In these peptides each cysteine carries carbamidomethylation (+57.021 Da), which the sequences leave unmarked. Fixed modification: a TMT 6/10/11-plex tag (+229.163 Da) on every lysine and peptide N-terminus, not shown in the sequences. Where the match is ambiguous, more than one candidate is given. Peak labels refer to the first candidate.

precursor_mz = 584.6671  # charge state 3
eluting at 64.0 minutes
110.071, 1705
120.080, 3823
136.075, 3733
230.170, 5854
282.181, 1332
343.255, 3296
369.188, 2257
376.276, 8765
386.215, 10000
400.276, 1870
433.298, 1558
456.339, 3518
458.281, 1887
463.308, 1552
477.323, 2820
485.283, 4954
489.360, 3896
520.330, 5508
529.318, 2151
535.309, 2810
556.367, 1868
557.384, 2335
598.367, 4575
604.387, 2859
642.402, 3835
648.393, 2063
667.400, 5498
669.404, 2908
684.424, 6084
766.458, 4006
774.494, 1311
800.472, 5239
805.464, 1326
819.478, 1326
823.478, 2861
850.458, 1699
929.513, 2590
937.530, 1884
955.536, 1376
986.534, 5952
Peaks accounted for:
ion	m/z
y4	386.215
y5	485.283
y6	598.367
y7	669.404
y8	766.458
y9	823.478
b1	343.255
b2	456.339
b3	557.384
b5	800.472
b6	929.513
b7	986.534
y4-NH3	369.188
int PAL	282.181
cleaved tag	230.170
Best hit: LLTQDEGPALVPGGR
Confidence: very strong
PTMs: only the fixed ones; Calculated monoisotopic mass: 1750.9780 Da; Residues the ladder does not order: Q4-D5, P12-R15
Likely interfering peptide: YAALSDQGLDIK/3 at m/z 584.67, with y1 376.276, y2 489.360, b3 535.309, y3 604.387, b4 648.393, y5 774.494

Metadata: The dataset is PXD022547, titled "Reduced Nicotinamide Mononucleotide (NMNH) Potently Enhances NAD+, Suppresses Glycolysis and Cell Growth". Sample from Homo sapiens. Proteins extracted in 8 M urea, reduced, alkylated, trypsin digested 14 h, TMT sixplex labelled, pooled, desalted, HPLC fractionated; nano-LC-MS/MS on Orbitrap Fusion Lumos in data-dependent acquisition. Sample details: material: cultured cells. The digest was prepared with trypsin. These are HCD spectra acquired on Orbitrap Fusion Lumos.